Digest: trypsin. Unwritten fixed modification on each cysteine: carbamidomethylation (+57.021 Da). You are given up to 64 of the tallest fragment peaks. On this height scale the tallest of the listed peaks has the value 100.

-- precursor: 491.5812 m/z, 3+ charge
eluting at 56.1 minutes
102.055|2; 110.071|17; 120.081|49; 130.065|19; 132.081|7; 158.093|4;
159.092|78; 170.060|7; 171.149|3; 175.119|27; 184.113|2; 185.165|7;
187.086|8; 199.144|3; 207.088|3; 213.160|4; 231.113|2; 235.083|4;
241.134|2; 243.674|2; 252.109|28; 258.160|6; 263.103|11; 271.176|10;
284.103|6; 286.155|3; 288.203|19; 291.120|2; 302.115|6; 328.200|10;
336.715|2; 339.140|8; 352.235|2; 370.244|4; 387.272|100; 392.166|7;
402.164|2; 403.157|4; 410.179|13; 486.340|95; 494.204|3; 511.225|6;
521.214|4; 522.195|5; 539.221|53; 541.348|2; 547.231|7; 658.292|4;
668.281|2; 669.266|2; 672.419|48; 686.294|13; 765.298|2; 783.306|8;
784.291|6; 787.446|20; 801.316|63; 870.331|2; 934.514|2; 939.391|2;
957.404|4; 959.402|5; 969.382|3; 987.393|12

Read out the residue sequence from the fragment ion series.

The neutral mass of the precursor (m/z 491.5812, 3+) is 1471.722 Da.

y ladder, starting at 19.018 for water plus a proton, read from the C-terminus:
y1 175.119: +156.101 = R
y2 288.203: +113.084 = L/I
y3 387.272: +99.069 = V
y4 486.340: +99.068 = V
y5 672.419: +186.079 = W
y6 787.446: +115.027 = D
y7 934.514: +147.068 = F
The last y ion falls 538.22 short of MH+, which corresponds to an unassigned stretch

b series, reading in from the N-terminus, initial value a proton (1.007):
b2 252.109: +251.102 = a gap that could be H + N
b3 339.140: +87.031 = S
b4 410.179: +71.039 = A
b5 539.221: +129.042 = E
b6 686.294: +147.073 = F
b7 801.316: +115.022 = D
b8 987.393: +186.077 = W

That gives <gap 251.102>SAEFDWVVLR; these steps do not settle the rest. Mass does not tell L from I, so L stands for either.

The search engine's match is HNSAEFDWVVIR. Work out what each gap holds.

251.102 = HN (calculated 251.102)
The whole peptide comes to 1471.721 Da, against 1471.722 measured.

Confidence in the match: 0.99
Fragment ions: 175.119 is y(1) | 288.203 is y(2) | 387.272 is y(3) | 486.340 is y(4) | 243.674 is y(4)++ | 672.419 is y(5) | 336.715 is y(5)++ | 787.446 is y(6) | 934.514 is y(7) | 252.109 is b(2) | 339.140 is b(3) | 410.179 is b(4) | 539.221 is b(5) | 686.294 is b(6) | 801.316 is b(7) | 987.393 is b(8) | 494.204 is b(8)++ | 158.093 is y(1)-NH3 | 271.176 is y(2)-NH3 | 370.244 is y(3)-NH3 | 328.200 is y(5)-NH3++ | 235.083 is b(2)-NH3 | 392.166 is b(4)-H2O | 521.214 is b(5)-H2O | 522.195 is b(5)-NH3 | 668.281 is b(6)-H2O | 669.266 is b(6)-NH3 | 783.306 is b(7)-H2O | 784.291 is b(7)-NH3 | 969.382 is b(8)-H2O | 511.225 is a(5) | 658.292 is a(6) | 959.402 is a(8) | 171.149 is internal VV-CO | 185.165 is internal VI-CO | 199.144 is internal VV | 213.160 is internal VI | 258.160 is internal WV-CO | 263.103 is internal FD | 286.155 is internal WV | 302.115 is internal DW | 402.164 is internal NSAE | 102.055 is Imm-E | 110.071 is Imm-H | 120.081 is Imm-F | 159.092 is Imm-W